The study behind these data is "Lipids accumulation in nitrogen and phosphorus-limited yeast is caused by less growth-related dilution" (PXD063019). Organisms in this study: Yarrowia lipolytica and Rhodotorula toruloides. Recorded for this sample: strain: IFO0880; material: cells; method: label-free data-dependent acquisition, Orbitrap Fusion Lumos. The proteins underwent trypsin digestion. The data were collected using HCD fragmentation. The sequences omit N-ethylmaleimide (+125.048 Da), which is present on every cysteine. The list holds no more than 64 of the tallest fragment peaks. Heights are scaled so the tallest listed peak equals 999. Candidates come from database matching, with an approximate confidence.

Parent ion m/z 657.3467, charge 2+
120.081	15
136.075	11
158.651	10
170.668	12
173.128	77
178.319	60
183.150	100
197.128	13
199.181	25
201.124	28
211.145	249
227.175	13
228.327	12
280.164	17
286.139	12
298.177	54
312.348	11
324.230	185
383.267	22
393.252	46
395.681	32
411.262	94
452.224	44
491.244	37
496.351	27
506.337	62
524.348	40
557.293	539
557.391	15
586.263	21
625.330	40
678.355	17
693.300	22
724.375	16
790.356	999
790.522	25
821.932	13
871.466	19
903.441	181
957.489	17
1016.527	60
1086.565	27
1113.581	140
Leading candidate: SLPLLPSDAMNR [99%]
Molecular formula: C56H96N16O18S | Precursor error: -1.6 ppm
Assigned peaks: a2 173.128, LP-CO internal 183.150, LL-CO internal 199.181, b2 201.124, LP internal 211.145, LL internal 227.175, b3-H2O 280.164, b3 298.177, LPL internal 324.230, a4 383.267, b4-H2O 393.252, y7++ 395.681, b4 411.262, y8++ 452.224, y4 491.244, a5 496.351, b5-H2O 506.337, b5 524.348, y10++ 557.293, y6 693.300, y7 790.356, y8 903.441, y9 1016.527, y10 1113.581